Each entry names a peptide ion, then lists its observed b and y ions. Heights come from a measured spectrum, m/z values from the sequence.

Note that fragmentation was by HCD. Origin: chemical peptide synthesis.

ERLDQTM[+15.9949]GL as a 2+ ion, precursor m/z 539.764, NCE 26
132.102 28 y1
189.123 87 y2
286.151 8 b2
336.159 28 y3
437.206 38 y4
445.705 9 b7^2
514.262 17 b4
642.321 32 b5
743.368 51 b6
890.404 100 b7
947.425 39 b8

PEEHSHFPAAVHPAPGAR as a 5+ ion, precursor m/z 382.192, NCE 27
175.119 27 y1
200.619 18 y4^2
227.103 32 b2
246.156 4 y2
284.664 23 y6^2
303.178 38 y3
348.530 10 y11^3
353.193 17 y7^2
359.151 48 b6^2
400.230 100 y4
432.685 88 b7^2
438.246 15 y9^2
447.211 12 b12^3
471.267 18 y5
473.764 13 y10^2
481.212 3 b8^2
503.241 4 b14^3
516.730 19 b9^2
522.291 16 y11^2
552.249 42 b10^2
568.320 81 y6
580.236 5 b5
601.783 17 b11^2
670.313 9 b12^2
705.379 12 y7
717.295 15 b6
864.363 9 b7
1103.490 4 b10
1202.559 3 b11

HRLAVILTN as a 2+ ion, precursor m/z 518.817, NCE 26
133.061 40 y1
234.108 77 y2
294.167 2 b2
345.724 31 b6^2
347.193 12 y3
402.266 60 b7^2
452.790 52 b8^2
478.288 8 b4
577.357 31 b5
690.441 78 b6
803.525 100 b7
904.573 25 b8